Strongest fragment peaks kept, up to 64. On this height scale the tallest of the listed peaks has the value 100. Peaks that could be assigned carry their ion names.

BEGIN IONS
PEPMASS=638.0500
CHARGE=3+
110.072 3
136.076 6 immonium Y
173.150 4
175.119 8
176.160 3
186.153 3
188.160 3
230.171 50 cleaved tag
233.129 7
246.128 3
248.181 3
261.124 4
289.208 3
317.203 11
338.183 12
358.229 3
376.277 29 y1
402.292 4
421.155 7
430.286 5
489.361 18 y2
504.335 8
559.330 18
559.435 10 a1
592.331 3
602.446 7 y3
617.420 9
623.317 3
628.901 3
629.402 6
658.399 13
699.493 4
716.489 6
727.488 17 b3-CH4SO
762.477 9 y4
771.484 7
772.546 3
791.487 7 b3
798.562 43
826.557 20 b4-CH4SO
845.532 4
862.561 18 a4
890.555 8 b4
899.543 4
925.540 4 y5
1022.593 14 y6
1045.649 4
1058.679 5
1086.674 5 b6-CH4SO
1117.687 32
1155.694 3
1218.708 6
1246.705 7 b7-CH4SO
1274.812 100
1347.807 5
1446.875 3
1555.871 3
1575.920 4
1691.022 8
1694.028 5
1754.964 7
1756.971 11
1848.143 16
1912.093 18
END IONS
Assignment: [TMT6plex]-K[TMT6plex]M[Oxidation]GVPYC[Carbamidomethyl]IIK[TMT6plex] [very high, 99%]
Modifications: a TMT 6/10/11-plex tag on the N-terminus, a TMT 6/10/11-plex tag on K1, oxidation on M2, carbamidomethylation on C7 and a TMT 6/10/11-plex tag on K10
Calculated monoisotopic mass: 1911.1294 Da
Error: -0.7 ppm
Matched intensity: 34%
Source protein: Large ribosomal subunit protein eL8 (RPL7A, P62424)
Species: Homo sapiens
Stretches of unproven order: K1-G3

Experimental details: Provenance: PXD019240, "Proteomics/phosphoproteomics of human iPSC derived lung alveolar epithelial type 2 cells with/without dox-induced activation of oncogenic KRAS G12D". Sample from Homo sapiens. Experimental condition: strain: iPSC line with NKX2-1 GFP and SFTPC tdTomato reporters; material: iPSC-derived alveolar epithelial type 2 cells; genotype: doxycycline-inducible KRAS G12D in AAVS1; extract: whole proteome; tmt mix: doxycycline vs vehicle. Protease for the digest: trypsin. Analysis was carried out on Q Exactive HF-X. Charge deconvolution was applied to those fragments whose charge was readable.